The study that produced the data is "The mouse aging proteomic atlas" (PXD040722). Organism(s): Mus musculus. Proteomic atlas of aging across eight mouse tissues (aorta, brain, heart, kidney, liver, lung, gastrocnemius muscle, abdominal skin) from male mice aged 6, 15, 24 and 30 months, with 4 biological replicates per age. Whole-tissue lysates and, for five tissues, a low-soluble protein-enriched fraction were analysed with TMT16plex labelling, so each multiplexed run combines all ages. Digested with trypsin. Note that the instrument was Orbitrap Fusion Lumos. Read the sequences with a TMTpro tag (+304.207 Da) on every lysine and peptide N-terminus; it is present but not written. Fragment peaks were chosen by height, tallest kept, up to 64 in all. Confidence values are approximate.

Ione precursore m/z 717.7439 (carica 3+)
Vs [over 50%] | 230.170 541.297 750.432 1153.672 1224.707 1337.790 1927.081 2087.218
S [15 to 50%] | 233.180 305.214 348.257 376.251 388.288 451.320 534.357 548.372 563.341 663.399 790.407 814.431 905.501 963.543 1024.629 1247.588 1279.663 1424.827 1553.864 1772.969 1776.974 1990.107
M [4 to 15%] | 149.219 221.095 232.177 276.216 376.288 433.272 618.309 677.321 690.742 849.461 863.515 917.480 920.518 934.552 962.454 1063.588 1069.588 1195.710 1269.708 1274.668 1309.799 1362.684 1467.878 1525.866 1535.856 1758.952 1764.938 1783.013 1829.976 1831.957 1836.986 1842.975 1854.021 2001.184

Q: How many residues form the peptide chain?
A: Residue count: 11.

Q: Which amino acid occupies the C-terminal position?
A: Lysine (K)

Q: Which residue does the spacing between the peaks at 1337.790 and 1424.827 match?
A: Gap: 87.037 | Match: serine (S) | Residue mass: 87.032

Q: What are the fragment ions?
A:
y1 +K	451.320
y4 +SEM[Oxidation]	814.431
b1 +A	376.251
b4 +KSE	1024.629
b5 +E	1153.672
b6 +A	1224.707
b7 +L	1337.790
b8 +S	1424.827
b9 +E	1553.864
y2-CH4SO	534.357
y3-CH4SO	663.399
y4-CH4SO	750.432
y5-CH4SO	863.515
y6-CH4SO	934.552
y7-CH4SO	1063.588
y9-CH4SO	1279.663
y10-NH3	1758.952
b9-H2O	1535.856
a1	348.257
a7	1309.799
a9	1525.866
tag ion	305.214

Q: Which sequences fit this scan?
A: {"AKSEEALSEM[Oxidation]K": "99%"}

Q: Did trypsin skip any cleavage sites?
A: 1 found, after K2.